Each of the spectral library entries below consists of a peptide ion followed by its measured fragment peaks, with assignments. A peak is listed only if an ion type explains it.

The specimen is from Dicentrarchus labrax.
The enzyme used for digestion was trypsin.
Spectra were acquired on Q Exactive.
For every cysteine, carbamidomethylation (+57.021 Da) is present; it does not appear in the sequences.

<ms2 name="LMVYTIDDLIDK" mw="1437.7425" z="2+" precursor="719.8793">
<masses>104.053 129.102 130.086 136.076 147.113 217.137 245.132 262.140 344.145 344.200 346.177 364.186 375.224 445.191 457.229 488.307 603.335 831.444 932.493 1095.557 1194.625</masses>
<heights>10 16 24 34 21 93 100 17 13 13 5 4 10 8 10 12 12 19 32 30 15</heights>
<ion>"M immonium" "y1-H2O" "y1-NH3" "Y immonium" "y1" "a2" "b2" "y2" "IDD internal" "b3" "VYT-H2O internal" "VYT internal" "y3" "TIDD internal" "IDDL internal" "y4" "y5" "y7" "y8" "y9" "y10"</ion>
</ms2>
Conf.: 0.99

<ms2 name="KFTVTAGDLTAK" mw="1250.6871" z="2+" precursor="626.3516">
<masses>120.081 129.102 147.113 201.123 218.150 276.171 432.281 604.326 776.411 875.482 976.529 1123.590</masses>
<heights>24 100 21 10 12 14 14 7 18 11 28 12</heights>
<ion>"F immonium" "y1-H2O" "y1" "y2-NH3" "y2" "b2" "y4" "y6" "y8" "y9" "y10" "y11"</ion>
</ms2>
Conf.: 0.99

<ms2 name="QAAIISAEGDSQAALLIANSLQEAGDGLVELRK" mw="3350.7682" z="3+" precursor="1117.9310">
<masses>242.150 243.145 253.130 254.114 256.166 271.140 303.214 356.229 358.173 366.214 367.198 369.250 384.224 416.298 469.314 479.298 480.280 497.309 545.341 566.331 567.312 584.342 644.409 814.515 929.550 956.470 986.565 1025.494 1043.502 1057.600 1112.265 1186.645 1198.662 1284.688 1295.625 1297.678 1314.707 1349.208 1384.728 1419.735 1427.788 1428.244 1484.785 1514.820 1611.835 1628.863 1682.883 1699.905 1812.984 1926.070 2039.150 2110.194 2181.233</masses>
<heights>12 8 19 22 18 100 8 16 5 26 38 12 57 18 7 7 13 12 19 6 6 6 11 74 6 6 21 8 13 24 5 19 14 15 6 6 22 10 13 9 11 30 16 19 5 31 10 58 39 26 12 11 6</heights>
<ion>"LQ internal" "a3" "b3-H2O" "b3-NH3" "AAI internal" "b3" "y2" "a4" "SQAA internal" "b4-H2O" "b4-NH3" "AAII internal" "b4" "y3" "a5" "b5-H2O" "b5-NH3" "b5" "y4" "b6-H2O" "b6-NH3" "b6" "y5" "y7" "y8" "b10" "y9" "b11-H2O" "b11" "y10" "p-NH3 3+" "y11" "y23 2+" "y25 2+" "b14-H2O" "y12-NH3" "y12" "y26 2+" "y27 2+" "y28-NH3 2+" "y13" "y28 2+" "y29 2+" "y14" "y15-NH3" "y15" "y16-NH3" "y16" "y17" "y18" "y19" "y20" "y21"</ion>
</ms2>
Conf.: 0.99